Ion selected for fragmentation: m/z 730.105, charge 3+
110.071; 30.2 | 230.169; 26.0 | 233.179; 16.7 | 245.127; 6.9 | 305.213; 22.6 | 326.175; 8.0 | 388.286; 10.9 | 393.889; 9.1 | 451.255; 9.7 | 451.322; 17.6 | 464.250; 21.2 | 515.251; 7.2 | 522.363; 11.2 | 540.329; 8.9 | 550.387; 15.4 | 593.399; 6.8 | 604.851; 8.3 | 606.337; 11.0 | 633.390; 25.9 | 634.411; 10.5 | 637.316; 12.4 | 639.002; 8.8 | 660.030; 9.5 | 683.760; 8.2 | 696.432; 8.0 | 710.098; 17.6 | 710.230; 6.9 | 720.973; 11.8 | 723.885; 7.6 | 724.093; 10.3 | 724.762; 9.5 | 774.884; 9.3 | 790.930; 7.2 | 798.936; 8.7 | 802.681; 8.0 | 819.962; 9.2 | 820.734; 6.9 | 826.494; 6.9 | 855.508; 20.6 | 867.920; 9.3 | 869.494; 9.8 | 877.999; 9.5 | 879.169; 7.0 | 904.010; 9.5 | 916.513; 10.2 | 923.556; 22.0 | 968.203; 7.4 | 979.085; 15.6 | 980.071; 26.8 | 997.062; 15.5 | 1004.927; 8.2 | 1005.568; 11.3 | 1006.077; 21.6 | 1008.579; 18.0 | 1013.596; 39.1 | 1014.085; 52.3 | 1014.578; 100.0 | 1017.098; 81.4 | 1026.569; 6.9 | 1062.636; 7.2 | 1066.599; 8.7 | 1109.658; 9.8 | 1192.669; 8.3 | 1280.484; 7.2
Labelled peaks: [(451.322, "y1+"), (550.387, "y2+"), (826.494, "y4+"), (923.556, "y5+"), (540.329, "y6++"), (604.851, "y7++"), (1109.658, "b4+"), (633.390, "b5++"), (819.962, "b8++"), (869.494, "b9++"), (1062.636, "y6-NH3+"), (724.093, "prec-H2O+++"), (305.213, "intact tag")]
Best match: [TMTpro]-GK[TMTpro]WERPFEVK[TMTpro] [0.99]
Elemental formula: C84[13C]21H165N19[15N]6O24
Calculated mass: 2187.2986 Da
Explained intensity: 18%
Backbone bonds with an ion: 6 of 9
Species: Homo sapiens
Order not shown by the fragments: G1-W3, F7-E8

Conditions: The sample comes from Homo sapiens. The sample: run type: fraction series; material: spinal cord tissue; extract: high-pH reversed-phase peptide fraction; fraction: 24. Proteins were proteolysed with trypsin. Instrument = Orbitrap Astral; fragmentation = HCD.